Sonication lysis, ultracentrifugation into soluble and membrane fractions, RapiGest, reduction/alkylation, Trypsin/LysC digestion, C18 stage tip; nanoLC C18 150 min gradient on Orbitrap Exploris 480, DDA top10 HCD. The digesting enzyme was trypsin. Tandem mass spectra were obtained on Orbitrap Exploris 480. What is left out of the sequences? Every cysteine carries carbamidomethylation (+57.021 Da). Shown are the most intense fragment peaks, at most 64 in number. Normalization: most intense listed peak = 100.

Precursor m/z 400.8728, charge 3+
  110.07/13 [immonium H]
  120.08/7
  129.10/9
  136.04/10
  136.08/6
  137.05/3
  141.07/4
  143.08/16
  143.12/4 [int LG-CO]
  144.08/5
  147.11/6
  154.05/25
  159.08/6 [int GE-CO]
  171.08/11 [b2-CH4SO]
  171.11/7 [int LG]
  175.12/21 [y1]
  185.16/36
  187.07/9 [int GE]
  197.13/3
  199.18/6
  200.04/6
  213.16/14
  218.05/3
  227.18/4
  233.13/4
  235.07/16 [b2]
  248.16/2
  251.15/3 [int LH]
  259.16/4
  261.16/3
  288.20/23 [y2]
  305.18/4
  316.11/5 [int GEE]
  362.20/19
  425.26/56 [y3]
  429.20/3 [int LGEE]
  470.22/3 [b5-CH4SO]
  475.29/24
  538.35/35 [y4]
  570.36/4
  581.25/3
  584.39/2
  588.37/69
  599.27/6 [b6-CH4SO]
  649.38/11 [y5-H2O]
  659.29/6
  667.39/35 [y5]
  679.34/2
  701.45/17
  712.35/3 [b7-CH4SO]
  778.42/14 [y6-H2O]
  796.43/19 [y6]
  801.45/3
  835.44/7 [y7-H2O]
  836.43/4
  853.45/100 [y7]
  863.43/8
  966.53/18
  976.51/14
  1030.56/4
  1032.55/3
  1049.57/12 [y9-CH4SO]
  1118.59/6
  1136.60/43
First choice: SM[+15.9949]LGEELHLR
Confidence in the match: 0.99
PTMs: oxidation on M2; Elemental formula: C50H85N15O17S; Mass error: -0.2 ppm; Explained intensity: 49%